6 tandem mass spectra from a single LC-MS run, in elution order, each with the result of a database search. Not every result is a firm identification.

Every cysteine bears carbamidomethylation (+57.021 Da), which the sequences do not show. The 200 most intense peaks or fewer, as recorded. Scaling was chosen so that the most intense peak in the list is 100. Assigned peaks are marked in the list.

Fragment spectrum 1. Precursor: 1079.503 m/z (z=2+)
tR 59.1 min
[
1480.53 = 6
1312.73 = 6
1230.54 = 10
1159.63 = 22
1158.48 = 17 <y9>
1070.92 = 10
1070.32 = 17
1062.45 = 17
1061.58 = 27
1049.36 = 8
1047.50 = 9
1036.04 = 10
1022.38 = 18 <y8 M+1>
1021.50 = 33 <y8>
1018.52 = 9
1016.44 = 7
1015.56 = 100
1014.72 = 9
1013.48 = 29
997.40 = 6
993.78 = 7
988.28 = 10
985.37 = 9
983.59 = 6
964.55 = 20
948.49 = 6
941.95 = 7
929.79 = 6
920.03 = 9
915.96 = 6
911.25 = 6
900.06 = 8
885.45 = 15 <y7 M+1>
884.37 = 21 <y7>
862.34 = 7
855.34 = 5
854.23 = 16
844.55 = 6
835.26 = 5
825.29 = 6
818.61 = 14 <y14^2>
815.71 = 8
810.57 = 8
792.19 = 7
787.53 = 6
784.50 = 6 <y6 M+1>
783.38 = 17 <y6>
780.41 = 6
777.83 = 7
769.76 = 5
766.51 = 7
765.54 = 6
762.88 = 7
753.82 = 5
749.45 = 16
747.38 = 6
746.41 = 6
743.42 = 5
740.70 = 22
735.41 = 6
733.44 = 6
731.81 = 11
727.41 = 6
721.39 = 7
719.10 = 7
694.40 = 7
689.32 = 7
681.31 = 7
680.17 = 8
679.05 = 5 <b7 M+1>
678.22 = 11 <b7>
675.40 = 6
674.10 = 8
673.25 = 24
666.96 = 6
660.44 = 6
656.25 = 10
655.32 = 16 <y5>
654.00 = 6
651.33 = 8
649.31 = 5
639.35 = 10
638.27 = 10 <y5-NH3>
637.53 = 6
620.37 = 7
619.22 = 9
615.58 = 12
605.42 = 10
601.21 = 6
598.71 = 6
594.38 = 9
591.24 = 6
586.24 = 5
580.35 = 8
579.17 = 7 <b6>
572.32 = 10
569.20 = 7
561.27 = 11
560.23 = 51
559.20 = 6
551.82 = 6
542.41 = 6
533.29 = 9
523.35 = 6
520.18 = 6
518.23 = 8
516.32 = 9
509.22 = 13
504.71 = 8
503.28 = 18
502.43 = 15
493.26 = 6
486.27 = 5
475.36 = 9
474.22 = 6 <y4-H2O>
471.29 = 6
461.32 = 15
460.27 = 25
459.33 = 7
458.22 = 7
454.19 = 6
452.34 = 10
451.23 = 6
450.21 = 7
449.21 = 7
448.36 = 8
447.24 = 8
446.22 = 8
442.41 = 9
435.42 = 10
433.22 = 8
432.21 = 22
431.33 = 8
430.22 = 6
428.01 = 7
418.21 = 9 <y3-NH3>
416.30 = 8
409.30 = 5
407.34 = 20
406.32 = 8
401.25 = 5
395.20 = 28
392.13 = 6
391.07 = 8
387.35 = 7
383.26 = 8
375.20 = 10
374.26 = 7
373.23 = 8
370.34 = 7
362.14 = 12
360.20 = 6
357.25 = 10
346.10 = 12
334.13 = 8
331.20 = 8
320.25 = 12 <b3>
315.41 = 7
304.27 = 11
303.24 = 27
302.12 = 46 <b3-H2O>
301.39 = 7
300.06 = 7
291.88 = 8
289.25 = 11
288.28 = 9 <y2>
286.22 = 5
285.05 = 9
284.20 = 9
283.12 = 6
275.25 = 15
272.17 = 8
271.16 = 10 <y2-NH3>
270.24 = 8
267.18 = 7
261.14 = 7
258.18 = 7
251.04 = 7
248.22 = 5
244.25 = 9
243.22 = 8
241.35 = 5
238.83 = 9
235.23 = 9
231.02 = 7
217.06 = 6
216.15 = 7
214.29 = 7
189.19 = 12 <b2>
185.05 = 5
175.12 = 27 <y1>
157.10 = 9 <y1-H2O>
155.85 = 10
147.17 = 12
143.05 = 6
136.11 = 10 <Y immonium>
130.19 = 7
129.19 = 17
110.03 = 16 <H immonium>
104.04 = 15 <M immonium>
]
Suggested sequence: STMMAGVSYAHHTQYGFLR via the M+1 peak [80%]; else STMMAGVSYAHHTQ(deam)YGFLR [20%]
The extra dalton could be deamidation or an isotope peak.
Neutral mass: 2156.991 Da (M+1 peak)

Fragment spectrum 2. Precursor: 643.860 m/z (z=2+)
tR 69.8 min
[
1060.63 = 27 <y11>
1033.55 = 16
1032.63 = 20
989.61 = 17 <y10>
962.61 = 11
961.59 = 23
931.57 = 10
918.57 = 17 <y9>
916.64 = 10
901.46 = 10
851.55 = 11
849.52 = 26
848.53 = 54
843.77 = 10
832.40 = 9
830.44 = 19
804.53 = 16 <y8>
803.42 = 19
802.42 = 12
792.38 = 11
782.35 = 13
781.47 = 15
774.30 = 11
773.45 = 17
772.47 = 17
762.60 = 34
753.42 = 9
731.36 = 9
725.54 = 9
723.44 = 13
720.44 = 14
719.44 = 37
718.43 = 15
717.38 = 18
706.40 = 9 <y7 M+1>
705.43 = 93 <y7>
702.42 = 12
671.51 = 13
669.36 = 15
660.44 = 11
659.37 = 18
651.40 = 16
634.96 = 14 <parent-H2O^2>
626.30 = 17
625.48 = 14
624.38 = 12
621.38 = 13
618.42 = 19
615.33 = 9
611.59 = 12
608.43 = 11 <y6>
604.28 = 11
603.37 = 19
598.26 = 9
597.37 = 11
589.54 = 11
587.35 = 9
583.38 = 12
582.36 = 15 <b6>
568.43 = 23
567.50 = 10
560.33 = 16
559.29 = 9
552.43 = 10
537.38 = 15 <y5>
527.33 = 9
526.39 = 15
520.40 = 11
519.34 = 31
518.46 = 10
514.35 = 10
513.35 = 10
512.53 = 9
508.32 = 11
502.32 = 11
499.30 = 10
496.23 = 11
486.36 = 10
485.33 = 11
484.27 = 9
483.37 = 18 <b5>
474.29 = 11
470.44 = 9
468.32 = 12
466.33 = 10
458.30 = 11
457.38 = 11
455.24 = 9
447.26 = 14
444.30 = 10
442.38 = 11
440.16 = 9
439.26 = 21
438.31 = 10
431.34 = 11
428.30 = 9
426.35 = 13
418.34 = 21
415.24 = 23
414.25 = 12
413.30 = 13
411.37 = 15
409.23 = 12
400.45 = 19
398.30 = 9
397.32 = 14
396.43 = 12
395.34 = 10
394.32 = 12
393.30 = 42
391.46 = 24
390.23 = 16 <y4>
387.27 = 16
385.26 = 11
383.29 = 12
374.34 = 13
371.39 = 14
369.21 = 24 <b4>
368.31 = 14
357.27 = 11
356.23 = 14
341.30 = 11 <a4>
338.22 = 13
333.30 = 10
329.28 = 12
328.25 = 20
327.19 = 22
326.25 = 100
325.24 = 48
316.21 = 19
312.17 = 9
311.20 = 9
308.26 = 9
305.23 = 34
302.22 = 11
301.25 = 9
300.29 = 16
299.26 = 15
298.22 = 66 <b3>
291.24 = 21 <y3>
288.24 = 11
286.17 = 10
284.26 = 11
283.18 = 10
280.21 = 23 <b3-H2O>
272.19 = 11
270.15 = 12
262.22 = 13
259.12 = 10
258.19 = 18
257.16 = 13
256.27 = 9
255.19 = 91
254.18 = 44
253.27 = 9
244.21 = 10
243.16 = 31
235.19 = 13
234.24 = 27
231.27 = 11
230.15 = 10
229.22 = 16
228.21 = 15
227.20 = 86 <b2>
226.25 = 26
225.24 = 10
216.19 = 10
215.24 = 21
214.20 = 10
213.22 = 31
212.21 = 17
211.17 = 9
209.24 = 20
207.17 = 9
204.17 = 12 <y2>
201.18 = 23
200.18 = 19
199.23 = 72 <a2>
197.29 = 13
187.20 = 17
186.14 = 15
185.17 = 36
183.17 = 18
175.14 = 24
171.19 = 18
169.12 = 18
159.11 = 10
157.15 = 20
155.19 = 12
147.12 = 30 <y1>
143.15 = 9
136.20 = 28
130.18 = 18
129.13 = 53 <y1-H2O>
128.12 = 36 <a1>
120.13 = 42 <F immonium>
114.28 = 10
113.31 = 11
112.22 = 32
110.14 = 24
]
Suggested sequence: (ac)-IAAANVPAFVSGK [80%]
Neutral mass: 1285.705 Da

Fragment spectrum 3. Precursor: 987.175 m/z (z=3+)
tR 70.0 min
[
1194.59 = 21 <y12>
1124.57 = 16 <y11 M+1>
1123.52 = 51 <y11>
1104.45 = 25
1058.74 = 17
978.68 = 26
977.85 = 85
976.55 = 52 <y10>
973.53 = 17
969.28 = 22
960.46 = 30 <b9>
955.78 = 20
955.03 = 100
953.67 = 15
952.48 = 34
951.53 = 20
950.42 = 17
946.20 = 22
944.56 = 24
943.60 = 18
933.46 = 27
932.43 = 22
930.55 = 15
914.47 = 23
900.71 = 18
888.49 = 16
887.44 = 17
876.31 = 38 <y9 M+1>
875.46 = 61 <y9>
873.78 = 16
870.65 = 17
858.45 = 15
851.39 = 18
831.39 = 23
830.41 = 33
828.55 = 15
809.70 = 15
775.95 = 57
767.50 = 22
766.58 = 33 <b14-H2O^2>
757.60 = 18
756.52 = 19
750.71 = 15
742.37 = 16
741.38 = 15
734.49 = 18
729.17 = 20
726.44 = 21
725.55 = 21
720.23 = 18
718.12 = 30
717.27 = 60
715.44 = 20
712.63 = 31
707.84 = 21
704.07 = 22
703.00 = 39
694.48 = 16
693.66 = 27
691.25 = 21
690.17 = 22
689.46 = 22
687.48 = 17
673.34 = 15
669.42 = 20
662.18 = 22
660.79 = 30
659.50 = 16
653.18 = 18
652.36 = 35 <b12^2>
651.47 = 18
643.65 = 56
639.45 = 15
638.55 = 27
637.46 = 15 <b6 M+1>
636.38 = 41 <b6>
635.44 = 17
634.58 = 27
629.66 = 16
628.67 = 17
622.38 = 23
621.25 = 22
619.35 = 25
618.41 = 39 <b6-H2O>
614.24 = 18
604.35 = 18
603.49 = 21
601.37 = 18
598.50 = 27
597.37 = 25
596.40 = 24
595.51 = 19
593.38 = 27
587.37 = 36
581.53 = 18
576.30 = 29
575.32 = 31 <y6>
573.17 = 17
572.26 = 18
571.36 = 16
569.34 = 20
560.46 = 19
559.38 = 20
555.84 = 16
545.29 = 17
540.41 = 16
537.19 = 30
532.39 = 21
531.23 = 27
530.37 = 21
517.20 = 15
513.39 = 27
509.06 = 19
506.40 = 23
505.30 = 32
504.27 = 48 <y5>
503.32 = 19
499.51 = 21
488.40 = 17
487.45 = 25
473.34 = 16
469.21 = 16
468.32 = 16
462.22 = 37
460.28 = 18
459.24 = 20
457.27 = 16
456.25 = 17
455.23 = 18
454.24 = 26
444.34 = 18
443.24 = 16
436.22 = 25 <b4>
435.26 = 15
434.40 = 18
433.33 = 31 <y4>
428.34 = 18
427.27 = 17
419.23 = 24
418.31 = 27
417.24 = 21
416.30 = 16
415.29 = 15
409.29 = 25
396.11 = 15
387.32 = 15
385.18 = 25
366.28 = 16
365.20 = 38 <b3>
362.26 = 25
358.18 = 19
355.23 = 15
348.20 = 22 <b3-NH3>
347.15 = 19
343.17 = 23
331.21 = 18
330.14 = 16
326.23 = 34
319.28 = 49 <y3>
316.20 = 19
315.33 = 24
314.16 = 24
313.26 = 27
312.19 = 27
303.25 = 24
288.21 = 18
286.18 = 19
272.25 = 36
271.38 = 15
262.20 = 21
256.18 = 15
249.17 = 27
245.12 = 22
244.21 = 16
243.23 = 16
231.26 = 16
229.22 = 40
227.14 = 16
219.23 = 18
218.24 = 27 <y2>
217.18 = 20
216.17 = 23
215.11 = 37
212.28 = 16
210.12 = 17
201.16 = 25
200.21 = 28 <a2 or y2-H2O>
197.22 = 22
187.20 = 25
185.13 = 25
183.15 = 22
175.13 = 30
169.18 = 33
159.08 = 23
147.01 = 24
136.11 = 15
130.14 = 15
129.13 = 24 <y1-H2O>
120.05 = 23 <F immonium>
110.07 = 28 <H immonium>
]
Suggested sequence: QVHASIKPVETLFVVDAM(ox)TGQDAANTAK via the M+2 peak [99%]
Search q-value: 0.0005
Neutral mass: 2958.503 Da (M+2 peak)

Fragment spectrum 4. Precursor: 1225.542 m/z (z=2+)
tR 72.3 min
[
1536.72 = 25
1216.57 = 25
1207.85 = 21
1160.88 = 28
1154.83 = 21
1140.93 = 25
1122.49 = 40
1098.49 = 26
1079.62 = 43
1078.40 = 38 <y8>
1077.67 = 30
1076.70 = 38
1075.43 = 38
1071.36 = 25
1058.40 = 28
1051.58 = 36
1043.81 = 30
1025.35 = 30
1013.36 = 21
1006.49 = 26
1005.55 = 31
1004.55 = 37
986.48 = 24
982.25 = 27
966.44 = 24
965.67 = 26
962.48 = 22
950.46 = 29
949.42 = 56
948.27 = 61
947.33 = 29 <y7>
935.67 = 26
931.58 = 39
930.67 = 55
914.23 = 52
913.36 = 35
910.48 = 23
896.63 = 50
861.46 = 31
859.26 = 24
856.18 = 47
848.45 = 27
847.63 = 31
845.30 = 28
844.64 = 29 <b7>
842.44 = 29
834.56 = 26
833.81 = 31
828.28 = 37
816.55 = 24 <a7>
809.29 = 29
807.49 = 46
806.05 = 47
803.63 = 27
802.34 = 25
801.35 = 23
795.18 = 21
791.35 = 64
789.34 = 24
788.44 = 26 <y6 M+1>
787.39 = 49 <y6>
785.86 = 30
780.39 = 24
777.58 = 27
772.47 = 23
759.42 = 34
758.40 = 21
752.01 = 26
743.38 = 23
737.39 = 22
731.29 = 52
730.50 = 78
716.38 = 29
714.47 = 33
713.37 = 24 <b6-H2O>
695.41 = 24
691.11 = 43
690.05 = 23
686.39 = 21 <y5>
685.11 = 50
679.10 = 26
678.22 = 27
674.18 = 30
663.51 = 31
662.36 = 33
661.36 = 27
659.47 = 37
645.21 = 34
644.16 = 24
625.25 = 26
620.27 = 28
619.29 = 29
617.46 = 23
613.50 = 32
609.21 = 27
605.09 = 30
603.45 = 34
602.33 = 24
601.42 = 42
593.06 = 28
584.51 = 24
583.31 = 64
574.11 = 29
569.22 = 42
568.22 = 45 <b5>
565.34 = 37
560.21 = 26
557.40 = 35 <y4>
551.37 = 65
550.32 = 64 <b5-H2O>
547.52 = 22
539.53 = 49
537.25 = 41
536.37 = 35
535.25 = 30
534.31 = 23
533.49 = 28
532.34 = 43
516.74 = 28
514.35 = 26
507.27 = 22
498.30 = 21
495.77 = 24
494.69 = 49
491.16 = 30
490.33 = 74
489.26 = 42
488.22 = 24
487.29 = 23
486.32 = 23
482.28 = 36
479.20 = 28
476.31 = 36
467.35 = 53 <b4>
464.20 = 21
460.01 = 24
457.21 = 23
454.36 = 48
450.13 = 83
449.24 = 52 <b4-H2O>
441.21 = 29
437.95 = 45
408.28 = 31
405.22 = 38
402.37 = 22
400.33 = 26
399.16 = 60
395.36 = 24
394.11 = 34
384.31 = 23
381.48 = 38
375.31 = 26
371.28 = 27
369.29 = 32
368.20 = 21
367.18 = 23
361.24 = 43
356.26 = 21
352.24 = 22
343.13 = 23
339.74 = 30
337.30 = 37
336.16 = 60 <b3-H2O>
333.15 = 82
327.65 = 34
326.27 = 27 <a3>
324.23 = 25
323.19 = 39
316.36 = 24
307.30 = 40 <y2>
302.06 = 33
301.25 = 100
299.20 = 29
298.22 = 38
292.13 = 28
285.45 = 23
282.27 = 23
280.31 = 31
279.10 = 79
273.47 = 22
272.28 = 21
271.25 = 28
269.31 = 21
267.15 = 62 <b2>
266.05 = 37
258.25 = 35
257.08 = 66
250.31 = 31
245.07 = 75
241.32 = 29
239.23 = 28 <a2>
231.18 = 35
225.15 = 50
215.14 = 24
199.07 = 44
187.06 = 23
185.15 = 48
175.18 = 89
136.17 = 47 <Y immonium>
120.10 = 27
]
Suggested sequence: EHSLTYISPLETMCTESYCK via the M+1 peak [70%]
Neutral mass: 2449.069 Da (M+1 peak)

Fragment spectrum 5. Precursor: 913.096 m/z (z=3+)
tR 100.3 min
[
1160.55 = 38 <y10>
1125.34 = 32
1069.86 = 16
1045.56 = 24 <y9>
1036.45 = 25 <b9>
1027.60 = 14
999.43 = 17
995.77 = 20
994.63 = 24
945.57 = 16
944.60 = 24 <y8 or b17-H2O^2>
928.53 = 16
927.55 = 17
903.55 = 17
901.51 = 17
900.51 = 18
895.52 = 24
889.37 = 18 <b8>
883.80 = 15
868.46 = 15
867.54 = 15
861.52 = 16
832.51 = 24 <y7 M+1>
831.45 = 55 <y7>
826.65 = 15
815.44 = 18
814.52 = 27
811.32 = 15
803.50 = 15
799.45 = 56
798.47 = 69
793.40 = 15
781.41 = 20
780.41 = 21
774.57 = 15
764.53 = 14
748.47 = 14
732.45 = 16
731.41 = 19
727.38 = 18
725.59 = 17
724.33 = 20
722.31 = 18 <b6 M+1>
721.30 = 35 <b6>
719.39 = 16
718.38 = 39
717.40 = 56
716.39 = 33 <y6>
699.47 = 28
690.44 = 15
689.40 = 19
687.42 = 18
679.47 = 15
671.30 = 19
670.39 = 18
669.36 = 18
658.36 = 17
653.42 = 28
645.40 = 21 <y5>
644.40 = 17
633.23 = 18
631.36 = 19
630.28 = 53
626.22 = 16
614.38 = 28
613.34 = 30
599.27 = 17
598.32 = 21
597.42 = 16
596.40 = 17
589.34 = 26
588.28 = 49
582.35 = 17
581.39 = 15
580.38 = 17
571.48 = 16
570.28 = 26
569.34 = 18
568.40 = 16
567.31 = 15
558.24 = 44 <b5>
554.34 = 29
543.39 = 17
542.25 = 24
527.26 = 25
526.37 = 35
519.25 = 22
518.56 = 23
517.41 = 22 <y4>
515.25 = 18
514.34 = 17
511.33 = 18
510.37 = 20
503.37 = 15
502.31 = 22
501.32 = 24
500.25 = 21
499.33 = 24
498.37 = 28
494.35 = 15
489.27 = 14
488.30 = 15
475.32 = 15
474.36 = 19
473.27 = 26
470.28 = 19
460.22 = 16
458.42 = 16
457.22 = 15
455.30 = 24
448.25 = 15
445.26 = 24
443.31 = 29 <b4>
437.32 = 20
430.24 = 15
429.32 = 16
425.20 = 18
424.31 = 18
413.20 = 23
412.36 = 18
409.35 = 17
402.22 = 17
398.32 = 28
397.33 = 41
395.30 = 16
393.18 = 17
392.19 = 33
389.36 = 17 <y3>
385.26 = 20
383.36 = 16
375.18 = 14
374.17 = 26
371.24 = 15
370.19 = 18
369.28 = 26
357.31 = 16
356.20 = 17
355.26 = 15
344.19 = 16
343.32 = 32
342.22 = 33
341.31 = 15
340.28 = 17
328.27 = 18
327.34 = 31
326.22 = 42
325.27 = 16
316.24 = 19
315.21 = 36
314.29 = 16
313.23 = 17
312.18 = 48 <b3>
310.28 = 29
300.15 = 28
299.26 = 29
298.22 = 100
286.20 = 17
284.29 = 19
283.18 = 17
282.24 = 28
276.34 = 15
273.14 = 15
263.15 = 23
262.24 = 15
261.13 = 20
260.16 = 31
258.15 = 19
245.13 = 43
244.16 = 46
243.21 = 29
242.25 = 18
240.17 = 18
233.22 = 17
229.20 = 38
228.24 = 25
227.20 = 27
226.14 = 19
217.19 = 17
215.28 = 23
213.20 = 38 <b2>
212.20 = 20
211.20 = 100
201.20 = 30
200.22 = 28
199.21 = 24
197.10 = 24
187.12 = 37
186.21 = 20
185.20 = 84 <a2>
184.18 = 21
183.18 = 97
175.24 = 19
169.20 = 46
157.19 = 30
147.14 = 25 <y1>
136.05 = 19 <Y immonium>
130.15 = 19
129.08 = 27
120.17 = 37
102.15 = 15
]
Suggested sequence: DPVMDYPAM(ox)AQDLLDTLDAQQIEK via the M+1 peak [99%]
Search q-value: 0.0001
Neutral mass: 2736.266 Da (M+1 peak)

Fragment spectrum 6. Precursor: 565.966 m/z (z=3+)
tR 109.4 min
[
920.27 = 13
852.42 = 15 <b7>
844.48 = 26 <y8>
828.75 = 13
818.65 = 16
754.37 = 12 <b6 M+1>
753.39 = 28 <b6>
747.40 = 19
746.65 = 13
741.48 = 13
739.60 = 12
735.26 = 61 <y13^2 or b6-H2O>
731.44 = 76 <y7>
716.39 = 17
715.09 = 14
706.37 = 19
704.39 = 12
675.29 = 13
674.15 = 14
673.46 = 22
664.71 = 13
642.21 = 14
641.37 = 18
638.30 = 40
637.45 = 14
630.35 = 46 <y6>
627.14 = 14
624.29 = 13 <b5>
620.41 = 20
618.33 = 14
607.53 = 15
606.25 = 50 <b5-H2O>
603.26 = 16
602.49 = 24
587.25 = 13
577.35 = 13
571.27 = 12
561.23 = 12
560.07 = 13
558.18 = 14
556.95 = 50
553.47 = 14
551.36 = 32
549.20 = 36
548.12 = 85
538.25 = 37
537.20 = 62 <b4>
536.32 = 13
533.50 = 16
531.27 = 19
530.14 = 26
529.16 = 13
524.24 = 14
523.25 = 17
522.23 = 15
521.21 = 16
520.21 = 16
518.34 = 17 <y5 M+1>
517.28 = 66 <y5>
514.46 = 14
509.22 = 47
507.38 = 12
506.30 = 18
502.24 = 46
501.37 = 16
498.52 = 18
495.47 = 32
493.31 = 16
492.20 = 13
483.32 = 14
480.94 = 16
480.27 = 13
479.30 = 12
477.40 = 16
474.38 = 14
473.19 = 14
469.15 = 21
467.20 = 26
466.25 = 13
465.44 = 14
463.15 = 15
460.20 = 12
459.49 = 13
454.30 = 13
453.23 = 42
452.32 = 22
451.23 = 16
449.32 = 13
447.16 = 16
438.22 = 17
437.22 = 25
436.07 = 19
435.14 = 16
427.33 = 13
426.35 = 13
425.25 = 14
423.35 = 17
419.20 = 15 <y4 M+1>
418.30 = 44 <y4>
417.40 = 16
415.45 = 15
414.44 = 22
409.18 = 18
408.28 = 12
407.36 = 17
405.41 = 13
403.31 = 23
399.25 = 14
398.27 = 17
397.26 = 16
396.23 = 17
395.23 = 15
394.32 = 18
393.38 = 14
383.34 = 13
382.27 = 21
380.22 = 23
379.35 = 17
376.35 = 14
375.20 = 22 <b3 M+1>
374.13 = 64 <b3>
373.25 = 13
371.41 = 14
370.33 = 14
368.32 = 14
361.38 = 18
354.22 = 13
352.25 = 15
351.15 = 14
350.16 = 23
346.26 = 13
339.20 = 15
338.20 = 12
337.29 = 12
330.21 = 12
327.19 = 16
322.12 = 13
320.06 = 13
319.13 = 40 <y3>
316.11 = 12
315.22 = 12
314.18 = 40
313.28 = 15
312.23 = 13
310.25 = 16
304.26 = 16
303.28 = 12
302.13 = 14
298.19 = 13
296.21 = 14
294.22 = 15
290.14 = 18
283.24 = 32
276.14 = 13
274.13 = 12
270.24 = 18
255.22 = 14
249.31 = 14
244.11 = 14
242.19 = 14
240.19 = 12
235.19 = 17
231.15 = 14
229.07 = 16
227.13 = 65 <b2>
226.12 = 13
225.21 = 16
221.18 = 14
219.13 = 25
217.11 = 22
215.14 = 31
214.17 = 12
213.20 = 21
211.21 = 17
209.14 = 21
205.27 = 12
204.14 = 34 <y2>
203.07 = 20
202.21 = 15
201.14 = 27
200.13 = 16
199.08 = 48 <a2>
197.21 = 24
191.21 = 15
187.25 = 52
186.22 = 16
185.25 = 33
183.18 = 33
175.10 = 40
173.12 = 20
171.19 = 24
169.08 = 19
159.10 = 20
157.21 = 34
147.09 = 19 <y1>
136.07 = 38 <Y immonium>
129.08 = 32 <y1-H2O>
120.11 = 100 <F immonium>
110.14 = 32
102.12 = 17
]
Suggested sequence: (+26)-AEFYSEVLTLVVDGK [60%]; else (+26)-AEFYSEVLTIVVDGK [30%]
The sequence fits with Ile and with Leu.
Neutral mass: 1694.876 Da

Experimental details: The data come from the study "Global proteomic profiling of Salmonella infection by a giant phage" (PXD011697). Source species: Salmonella phage SPN3US. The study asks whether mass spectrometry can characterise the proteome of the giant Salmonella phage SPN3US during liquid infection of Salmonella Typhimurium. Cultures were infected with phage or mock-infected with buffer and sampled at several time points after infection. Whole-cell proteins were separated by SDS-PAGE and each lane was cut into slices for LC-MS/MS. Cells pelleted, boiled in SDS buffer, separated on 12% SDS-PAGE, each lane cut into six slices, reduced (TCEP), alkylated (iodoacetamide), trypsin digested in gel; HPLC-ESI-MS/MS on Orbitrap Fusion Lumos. Conditions of this sample: material: cells; medium: M9CA medium with glucose. Enzyme: trypsin. Acquisition was done on Orbitrap Fusion Lumos. Fragment masses are of low resolution, good to about 0.5 m/z.